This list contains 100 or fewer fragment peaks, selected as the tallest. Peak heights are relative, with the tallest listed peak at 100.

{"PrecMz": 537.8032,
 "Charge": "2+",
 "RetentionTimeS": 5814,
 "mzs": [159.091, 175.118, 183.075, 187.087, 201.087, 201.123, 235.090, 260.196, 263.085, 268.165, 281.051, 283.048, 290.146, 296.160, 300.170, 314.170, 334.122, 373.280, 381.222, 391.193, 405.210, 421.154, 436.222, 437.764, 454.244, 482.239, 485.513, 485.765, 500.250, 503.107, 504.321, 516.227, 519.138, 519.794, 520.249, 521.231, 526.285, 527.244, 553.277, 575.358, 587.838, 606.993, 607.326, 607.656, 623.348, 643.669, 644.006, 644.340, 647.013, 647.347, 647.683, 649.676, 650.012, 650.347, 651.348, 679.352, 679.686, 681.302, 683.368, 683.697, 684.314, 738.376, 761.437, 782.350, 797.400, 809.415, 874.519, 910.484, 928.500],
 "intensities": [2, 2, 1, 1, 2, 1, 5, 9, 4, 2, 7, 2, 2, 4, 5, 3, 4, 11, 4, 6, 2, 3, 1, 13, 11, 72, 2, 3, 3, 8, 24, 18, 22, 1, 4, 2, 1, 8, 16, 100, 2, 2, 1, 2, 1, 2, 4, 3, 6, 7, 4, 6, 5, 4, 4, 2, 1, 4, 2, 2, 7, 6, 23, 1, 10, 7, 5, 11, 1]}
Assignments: 159.091 = immonium W; 183.075 = b2-H2O; 201.087 = b2; 260.196 = y2; 296.160 = b3-H2O; 300.170 = internal-LW; 314.170 = b3; 373.280 = y3; 381.222 = y6++; 437.764 = y7++; 482.239 = b4-H2O; 500.250 = b4; 504.321 = y4; 553.277 = b5-H2O; 575.358 = y5; 684.314 = b6-H2O; 761.437 = y6; 797.400 = b7-H2O; 874.519 = y7; 910.484 = b8-H2O; 928.500 = b8
What it could be:
* EALWAMILK (confident)
Chemical formula: C51H83N11O12S
Calculated mass: 1073.5943 Da
Backbone bonds with an ion: 7 of 8
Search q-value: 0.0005
Precursor neutral mass: 1073.592 Da
Residues the ladder does not order: E1-A2

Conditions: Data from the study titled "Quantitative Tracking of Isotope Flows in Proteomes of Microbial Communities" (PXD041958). Conditions of this sample: organism: acid mine drainage microbial community; material: biofilm; time: time point 0; setting: laboratory bioreactor, 40 °C, aerobic. The peptides come from proteins digested with trypsin. Instrument: LTQ Orbitrap Velos; fragmentation: CID.